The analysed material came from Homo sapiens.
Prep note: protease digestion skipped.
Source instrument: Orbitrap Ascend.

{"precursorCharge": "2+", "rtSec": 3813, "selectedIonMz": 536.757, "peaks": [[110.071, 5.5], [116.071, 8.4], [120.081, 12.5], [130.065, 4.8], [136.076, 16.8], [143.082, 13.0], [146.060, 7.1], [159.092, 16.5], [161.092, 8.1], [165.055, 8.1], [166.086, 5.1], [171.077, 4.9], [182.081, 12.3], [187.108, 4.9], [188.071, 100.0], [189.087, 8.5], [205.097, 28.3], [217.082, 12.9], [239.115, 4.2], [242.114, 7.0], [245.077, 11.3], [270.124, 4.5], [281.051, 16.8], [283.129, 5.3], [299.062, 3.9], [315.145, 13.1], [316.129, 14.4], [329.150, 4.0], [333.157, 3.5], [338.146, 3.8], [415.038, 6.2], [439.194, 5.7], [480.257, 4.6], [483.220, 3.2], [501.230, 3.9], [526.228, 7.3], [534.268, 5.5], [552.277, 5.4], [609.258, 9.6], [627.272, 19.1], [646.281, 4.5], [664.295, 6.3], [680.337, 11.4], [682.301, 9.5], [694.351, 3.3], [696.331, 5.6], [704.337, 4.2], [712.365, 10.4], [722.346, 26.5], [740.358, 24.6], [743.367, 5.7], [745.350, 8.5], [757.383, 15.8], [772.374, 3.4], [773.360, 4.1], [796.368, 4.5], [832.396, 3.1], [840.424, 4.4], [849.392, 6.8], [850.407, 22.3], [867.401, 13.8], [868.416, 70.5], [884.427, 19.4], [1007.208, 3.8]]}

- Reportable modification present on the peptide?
  None to report.

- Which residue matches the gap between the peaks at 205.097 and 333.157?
  Taking the difference yields 128.060, in agreement with glutamine (Q), residue mass 128.059.

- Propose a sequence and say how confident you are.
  {"STAEHTLQW": "firm, 99%"}

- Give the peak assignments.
  H immonium 110.071
W immonium 159.092
a2 161.092
b2-18 171.077
b2 189.087
y1 205.097
int(HT) 239.115
b3-18 242.114
y2-18 315.145
y2-17 316.129
y2 333.157
int(AEH) 338.146
int(TAEH) 439.194
int(HTLQ) 480.257
b5 526.228
b6-18 609.258
b6 627.272
a7 712.365
b7-18 722.346
b7 740.358
y6-17 796.368
a8 840.424
b8-18 850.407
y7-17 867.401
b8 868.416
y7 884.427

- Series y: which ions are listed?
  y1, y2 and y7.

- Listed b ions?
  b2, b5, b6, b7 and b8.

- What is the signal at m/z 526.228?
  Ion: b5. m/z: 526.228. Corresponds to the first 5 residues (STAEH), charge 1+.

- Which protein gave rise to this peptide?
  Ubiquitin-like modifier-activating enzyme 7 (UBA7, P41226), residues 606 to 614.